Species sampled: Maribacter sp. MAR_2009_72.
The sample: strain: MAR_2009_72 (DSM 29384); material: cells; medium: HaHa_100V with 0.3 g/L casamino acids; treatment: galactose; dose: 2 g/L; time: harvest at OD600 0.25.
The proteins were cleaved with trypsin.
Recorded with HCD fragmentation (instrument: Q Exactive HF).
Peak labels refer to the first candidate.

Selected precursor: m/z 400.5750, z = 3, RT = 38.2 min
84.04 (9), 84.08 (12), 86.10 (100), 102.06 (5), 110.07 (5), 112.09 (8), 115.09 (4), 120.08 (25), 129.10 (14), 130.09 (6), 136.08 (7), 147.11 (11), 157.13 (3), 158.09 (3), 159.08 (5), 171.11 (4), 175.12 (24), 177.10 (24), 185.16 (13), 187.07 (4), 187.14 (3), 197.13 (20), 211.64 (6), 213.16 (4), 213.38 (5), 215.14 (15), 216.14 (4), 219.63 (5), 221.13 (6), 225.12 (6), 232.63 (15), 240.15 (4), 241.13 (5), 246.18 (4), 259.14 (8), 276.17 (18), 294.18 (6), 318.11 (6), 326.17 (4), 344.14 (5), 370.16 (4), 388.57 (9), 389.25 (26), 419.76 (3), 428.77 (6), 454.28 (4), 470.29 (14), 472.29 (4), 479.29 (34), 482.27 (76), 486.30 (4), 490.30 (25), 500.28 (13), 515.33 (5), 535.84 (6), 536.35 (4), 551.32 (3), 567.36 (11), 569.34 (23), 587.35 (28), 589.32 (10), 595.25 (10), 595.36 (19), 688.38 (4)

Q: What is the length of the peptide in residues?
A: 10 residues long.

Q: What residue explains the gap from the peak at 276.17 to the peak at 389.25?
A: Spacing 113.08 -> leucine or isoleucine (L/I), residue mass 113.08.

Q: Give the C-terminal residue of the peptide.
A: Residue: arginine (R).

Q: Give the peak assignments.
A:
175.12,y1
276.17,y2
389.25,y3
490.30,y4
587.35,y5
294.18,y5^2+
428.77,y7^2+
479.29,y8^2+
535.84,y9^2+
500.28,b4
158.09,y1-NH3
259.14,y2-NH3
472.29,y4-H2O
569.34,y5-H2O
419.76,y7-H2O^2+
470.29,y8-H2O^2+
225.12,b2-H2O
326.17,b3-H2O
482.27,b4-H2O
595.36,b5-H2O
102.06,a1
215.14,a2
84.04,E-H2O immonium
86.10,L/I immonium
112.09,R-NH3 immonium

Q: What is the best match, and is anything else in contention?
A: ELTRLPTITR
Posterior probability: 0.99
Other possibilities: none found

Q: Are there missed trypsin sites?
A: 1 altogether: after R4.